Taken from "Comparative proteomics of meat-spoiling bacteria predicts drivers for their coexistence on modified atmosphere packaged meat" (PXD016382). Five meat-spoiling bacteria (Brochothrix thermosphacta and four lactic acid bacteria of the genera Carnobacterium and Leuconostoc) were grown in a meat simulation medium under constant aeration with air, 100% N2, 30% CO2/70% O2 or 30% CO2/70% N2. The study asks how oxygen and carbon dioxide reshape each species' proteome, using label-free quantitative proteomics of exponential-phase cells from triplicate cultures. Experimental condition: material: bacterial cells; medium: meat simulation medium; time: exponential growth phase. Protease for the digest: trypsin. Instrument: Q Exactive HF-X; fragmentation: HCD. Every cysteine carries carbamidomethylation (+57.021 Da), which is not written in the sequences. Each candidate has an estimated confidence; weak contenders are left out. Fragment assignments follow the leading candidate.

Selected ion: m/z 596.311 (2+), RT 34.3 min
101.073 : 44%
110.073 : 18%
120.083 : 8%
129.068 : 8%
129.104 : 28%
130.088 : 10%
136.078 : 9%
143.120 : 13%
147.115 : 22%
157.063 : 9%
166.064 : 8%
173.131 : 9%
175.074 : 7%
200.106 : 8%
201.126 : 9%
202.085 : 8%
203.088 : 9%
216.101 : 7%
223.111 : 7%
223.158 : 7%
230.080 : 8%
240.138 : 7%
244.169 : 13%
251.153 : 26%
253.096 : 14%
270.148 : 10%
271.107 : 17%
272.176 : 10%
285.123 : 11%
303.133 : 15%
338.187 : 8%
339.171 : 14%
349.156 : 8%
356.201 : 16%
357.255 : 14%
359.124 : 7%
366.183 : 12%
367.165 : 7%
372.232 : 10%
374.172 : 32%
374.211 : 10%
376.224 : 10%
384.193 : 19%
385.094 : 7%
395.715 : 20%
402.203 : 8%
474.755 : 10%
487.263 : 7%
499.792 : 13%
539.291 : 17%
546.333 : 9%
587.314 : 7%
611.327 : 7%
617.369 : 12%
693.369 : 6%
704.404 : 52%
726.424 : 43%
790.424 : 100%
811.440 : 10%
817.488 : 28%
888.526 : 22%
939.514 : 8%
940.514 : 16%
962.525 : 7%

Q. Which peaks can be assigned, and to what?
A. 101.073 -> immonium Q, 129.104 -> y1-H2O, 130.088 -> y1-NH3, 147.115 -> y1, 202.085 -> b3, 271.107 -> b4-H2O, 338.187 -> y6-H2O^2, 374.211 -> a5, 376.224 -> y3, 384.193 -> b5-H2O, 395.715 -> y7^2, 402.203 -> b5, 487.263 -> y9-NH3^2, 539.291 -> y10^2, 693.369 -> y6, 726.424 -> y7-CH4SO, 790.424 -> y7

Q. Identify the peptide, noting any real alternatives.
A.
  GGSSLPGM(ox)ITQK [confident, 99%]
Likely also present: SSQAISASQLAK (2+, m/z 595.83): 175.074 -> b2, 303.133 -> b3, 374.172 -> b4, 546.333 -> y5, 617.369 -> y6, 704.404 -> y7, 817.488 -> y8, 888.526 -> y9